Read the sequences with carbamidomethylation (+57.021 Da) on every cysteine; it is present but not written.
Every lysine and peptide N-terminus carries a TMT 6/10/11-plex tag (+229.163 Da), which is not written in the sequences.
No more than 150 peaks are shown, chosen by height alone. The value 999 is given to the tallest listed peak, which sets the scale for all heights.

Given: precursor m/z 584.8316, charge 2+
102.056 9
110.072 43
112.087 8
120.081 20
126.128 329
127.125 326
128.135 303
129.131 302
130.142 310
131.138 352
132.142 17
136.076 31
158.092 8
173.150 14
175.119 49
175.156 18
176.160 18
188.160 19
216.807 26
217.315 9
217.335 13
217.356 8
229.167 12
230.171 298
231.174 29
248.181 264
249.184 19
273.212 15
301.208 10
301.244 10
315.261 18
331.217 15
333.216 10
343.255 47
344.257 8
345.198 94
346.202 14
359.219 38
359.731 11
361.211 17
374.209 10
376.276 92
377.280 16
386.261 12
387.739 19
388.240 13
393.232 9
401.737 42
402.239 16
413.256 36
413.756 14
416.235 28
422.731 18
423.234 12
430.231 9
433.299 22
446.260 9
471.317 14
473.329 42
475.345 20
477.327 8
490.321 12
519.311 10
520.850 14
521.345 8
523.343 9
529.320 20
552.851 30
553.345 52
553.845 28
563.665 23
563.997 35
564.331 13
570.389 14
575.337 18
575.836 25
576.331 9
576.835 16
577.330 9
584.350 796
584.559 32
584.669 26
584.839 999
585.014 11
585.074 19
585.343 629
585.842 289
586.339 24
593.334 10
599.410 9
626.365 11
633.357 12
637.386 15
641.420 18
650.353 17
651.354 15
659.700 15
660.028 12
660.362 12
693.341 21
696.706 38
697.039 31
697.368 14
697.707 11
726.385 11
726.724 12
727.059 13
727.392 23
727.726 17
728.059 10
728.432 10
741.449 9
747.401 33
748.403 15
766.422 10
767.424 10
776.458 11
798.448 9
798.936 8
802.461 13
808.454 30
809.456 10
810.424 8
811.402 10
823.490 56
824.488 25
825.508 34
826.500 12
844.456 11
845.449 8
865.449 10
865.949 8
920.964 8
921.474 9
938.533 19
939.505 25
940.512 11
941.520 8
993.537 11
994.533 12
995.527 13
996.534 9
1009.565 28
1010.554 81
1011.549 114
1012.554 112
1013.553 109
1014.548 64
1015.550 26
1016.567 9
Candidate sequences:
1. MGGGFGGK, fairly confident
PTMs: only the fixed ones
Molecular formula: C46[13C]8H87N11[15N]2O13S
Share of listed intensity explained: 31%
Bonds covered: 5 of 7
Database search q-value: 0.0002
Protein: Xanthine dehydrogenase/oxidase (Xdh, P22985)
Protein's organism: Rattus norvegicus
Measured neutral mass: 1167.649 Da
Identified fragments: 376.28 y1, 433.30 y2, 490.32 y3, 637.39 y4, 808.45 y7, 361.21 b1, 333.22 a1, 120.08 imm. F, 230.17 tag ion, 126.13 tag reporter, 127.13 tag reporter, 128.14 tag reporter, 129.13 tag reporter, 130.14 tag reporter, 131.14 tag reporter, 132.14 tag reporter isotope, 231.17 tag ion isotope, 377.28 y1 isotope, 809.46 y7 isotope

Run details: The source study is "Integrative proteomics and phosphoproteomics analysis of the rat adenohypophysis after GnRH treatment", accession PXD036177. The sample was sourced from Rattus norvegicus. The sample: material: adenohypophysis; multiplexed conditions: negative control and GnRH (gonadorelin) treated. The peptides come from proteins digested with trypsin. The mass spectrometer used was Q Exactive HF, with HCD as the fragmentation method.